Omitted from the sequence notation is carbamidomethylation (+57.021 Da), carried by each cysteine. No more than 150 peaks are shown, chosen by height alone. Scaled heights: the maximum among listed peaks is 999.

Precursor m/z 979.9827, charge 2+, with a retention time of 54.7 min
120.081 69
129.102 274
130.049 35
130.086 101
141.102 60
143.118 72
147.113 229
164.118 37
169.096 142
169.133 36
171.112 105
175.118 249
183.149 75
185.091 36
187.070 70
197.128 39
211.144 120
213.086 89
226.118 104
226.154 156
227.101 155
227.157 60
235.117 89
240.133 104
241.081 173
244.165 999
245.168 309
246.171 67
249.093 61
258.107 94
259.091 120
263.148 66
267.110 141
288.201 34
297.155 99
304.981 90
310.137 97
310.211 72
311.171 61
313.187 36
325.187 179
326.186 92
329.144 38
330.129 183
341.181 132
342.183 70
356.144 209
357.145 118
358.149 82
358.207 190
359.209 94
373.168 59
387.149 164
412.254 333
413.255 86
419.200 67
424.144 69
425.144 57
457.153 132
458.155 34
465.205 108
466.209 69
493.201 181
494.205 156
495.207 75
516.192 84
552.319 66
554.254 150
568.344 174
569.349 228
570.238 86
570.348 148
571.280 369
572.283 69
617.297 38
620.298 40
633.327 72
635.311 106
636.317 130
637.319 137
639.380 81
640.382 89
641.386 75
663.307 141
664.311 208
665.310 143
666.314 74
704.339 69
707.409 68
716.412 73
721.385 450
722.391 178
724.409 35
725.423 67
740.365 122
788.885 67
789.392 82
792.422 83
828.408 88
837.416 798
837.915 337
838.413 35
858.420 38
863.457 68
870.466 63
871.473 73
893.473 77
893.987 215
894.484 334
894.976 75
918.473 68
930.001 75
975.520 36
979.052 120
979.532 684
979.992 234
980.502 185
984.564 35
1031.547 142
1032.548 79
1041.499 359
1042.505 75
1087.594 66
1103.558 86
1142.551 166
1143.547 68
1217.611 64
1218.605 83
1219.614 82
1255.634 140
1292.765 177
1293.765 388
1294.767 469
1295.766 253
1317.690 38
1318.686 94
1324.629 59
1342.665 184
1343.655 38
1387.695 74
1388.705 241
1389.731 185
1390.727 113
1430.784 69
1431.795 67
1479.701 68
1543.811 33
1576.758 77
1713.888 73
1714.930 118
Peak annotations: y1 +R (175.118); y5 (571.280); y9 (1041.499); y10 +T (1142.551); y11 +L (1255.634); y12 +S (1342.665); y13 +H (1479.701); y13++ (740.365); y14 +P (1576.758); y14++ (788.885); y15++ +P (837.416); b2 +GI (171.112); b6 (617.297); b7 +S (704.339); b9 +LT (918.473); b13 (1388.705); y5-NH3 (554.254); y15-H2O++ (828.408); a2 (143.118); DPP internal (310.137); MIP internal (342.183); PPHS internal (419.200); y5 iso1 (572.283); y14++ iso1 (789.392); y15++ iso1 (837.915); y15++ iso2 (838.413); y9 iso1 (1042.505); y10 iso1 (1143.547)
Assignment: GIDPPHSLTPEMIPPSDR
Probability: 0.99
PTMs: none | Chemical formula: C85H135N23O28S | Theoretical neutral mass: 1957.9568 Da | Precursor mass error: -3.0 ppm | Share of listed intensity explained: 22% | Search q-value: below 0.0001 | From protein: Epidermal growth factor receptor substrate 15 (Eps15, P42567) | Measured neutral mass: 1957.951 Da | Residues the ladder does not order: G1-I2, P10-I13, P14-D17

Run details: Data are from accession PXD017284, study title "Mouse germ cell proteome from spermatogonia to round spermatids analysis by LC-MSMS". Source organism: Mus musculus. The proteins underwent trypsin digestion. Instrument: Q Exactive HF, HCD.